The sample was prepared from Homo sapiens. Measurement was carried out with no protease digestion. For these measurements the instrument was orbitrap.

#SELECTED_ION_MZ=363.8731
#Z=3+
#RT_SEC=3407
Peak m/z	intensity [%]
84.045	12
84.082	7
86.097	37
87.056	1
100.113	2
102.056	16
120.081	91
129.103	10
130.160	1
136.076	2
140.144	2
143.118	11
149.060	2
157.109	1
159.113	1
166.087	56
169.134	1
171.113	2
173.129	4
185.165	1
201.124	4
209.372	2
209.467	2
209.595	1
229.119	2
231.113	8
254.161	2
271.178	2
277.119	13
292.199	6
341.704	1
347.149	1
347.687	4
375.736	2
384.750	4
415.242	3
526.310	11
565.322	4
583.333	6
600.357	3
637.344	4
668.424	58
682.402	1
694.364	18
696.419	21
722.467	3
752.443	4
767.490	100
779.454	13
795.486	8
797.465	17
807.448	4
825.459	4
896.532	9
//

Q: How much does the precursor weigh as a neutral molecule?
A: 1088.597 Da, i.e. (m/z − 1.00728) × 3.

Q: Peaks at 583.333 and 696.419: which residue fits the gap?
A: Gap: 113.086 | Match: leucine or isoleucine (L/I) | Residue mass: 113.084

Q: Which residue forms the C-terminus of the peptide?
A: F = phenylalanine.

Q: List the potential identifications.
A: RPSGKGIVEF [0.99]

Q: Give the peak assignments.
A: 84.045 [imm. E-H2O], 84.082 [imm. K-NH3], 86.097 [imm. L/I], 102.056 [imm. E], 120.081 [imm. F], 143.118 [int. GI-CO], 166.087 [y1+], 171.113 [int. GI], 201.124 [int. VE-CO], 229.119 [int. VE], 254.161 [b2+], 277.119 [y2-H2O+], 526.310 [b5+], 565.322 [b6-H2O+], 583.333 [b6+], 668.424 [a7+], 696.419 [b7+], 767.490 [a8+], 795.486 [b8+]

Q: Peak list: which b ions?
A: b2, b5, b6, b7 and b8.